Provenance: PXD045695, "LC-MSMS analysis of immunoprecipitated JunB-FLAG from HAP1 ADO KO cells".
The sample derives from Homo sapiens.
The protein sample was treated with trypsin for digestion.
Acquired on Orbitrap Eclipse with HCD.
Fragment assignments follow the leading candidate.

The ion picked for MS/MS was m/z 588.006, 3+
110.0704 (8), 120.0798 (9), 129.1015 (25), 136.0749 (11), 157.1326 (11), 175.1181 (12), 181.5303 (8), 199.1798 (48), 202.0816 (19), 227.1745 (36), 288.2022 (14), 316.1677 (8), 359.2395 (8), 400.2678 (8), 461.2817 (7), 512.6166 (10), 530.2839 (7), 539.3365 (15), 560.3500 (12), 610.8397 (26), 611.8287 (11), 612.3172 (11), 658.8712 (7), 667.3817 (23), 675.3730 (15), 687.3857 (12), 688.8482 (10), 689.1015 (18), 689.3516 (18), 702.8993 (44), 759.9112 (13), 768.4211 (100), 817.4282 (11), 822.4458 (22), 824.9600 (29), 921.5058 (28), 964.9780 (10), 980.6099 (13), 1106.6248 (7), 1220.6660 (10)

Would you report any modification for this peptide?
None.

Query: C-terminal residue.
Arginine, written R.

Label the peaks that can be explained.
120.08  Imm-F
175.12  y1
199.18  a2
227.17  b2
316.17  internal LMA
461.28  y4
512.62  y14+++
560.35  y5
610.84  y11++
658.87  y12-NH3++
667.38  y12++
675.37  y6
702.90  y13++
759.91  y14-NH3++
768.42  y14++
822.45  y7
824.96  y15++
921.51  y8
1106.62  y10
1220.67  y11

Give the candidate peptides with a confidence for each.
{"ILMAINGKVFDVTKGR": "secure, 99%"}